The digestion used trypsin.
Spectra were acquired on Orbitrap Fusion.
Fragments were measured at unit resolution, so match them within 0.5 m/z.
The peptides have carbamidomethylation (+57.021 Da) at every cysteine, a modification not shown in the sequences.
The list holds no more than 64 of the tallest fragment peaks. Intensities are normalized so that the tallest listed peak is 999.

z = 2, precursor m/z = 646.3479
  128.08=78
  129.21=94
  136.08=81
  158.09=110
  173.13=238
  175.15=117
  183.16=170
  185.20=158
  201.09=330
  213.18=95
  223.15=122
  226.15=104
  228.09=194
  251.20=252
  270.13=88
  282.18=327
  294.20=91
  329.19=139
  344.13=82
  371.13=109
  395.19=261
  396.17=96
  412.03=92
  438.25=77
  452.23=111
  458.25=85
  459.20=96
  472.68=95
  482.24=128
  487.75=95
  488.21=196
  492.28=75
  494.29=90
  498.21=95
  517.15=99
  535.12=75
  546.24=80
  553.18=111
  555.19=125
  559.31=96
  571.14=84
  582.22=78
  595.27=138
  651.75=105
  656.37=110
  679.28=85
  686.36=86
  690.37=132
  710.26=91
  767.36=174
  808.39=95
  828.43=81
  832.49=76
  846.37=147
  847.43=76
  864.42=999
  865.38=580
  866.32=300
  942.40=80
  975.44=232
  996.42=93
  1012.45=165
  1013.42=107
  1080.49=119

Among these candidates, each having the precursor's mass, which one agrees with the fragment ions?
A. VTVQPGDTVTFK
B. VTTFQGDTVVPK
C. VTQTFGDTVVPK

A. Matched b and y ion counts: 10 for A, 3 for B and 4 for C.

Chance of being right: 0.99
Fragment matches:
864.42 y8
865.38 y8 isotope
201.09 b2
282.18 b3-H2O
395.19 y3
173.13 a2
975.44 y9-NH3
767.36 y7
183.16 b2-H2O
846.37 y8-H2O
595.27 y5
396.17 y3 isotope
710.26 y6
294.20 y2
494.29 y4
679.28 b7-H2O
546.24 y10^2+
582.22 b6